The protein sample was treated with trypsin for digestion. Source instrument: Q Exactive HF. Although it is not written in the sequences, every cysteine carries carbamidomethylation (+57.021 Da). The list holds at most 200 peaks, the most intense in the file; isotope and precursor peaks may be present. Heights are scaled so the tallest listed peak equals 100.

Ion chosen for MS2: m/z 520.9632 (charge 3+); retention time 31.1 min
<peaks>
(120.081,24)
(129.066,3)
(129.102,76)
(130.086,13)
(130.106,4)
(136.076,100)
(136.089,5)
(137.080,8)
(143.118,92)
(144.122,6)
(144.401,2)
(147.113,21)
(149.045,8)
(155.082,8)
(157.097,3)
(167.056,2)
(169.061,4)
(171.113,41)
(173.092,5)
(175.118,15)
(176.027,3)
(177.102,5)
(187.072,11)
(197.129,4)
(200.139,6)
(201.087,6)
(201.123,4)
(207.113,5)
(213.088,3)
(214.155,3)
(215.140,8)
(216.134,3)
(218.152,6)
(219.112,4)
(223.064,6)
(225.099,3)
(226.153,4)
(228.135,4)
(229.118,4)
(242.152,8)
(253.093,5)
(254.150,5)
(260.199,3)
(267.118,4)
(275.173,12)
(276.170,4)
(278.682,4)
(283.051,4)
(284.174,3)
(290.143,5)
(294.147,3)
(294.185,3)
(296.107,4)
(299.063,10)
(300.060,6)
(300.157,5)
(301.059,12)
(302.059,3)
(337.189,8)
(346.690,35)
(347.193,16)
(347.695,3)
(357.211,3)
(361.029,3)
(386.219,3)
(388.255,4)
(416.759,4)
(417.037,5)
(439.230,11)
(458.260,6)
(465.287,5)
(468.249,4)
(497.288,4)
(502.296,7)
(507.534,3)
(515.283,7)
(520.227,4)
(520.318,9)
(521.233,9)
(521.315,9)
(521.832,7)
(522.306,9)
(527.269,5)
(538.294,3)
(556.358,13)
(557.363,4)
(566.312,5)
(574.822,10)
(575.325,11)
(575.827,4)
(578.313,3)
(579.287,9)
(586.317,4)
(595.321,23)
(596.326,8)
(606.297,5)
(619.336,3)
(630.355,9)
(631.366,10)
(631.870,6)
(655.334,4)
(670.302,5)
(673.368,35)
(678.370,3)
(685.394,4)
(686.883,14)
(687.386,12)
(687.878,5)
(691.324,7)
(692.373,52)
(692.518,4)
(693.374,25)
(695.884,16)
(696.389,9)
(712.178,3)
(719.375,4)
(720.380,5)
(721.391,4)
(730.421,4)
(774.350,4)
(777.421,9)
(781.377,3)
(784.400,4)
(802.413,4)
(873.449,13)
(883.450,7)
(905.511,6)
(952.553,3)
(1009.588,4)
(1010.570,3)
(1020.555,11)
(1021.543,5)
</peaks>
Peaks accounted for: 120.081 [imm(F)] | 129.102 [y1-H2O] | 130.086 [y1-NH3] | 130.106 [y1-H2O iso1] | 143.118 [a2] | 144.122 [a2 iso1] | 147.113 [y1] | 171.113 [b2] | 200.139 [y2-H2O] | 201.123 [y2-NH3] | 218.152 [y2] | 242.152 [IGA internal] | 275.173 [y3] | 300.157 [b3] | 357.211 [LKD internal] | 388.255 [y4] | 502.296 [y5] | 515.283 [precursor-NH3^3] | 566.312 [y10-NH3^2] | 574.822 [y10^2] | 575.325 [y10^2 iso1] | 575.827 [y10^2 iso2] | 578.313 [b10-H2O^2] | 630.355 [y6] | 631.366 [y11^2] | 631.870 [y11^2 iso1] | 686.883 [y12-H2O^2] | 687.386 [y12-H2O^2 iso1] | 695.884 [y12^2] | 696.389 [y12^2 iso1] | 777.421 [y7] | 905.511 [y8] | 1020.555 [y9]
Suggested sequence: AVELKDKFQNIGAK (almost certain)
Modifications: none | Chemical formula: C70H117N19O21 | Theoretical neutral mass: 1559.8671 Da | Mass error: +0.4 ppm | Bond coverage: 12 of 13 | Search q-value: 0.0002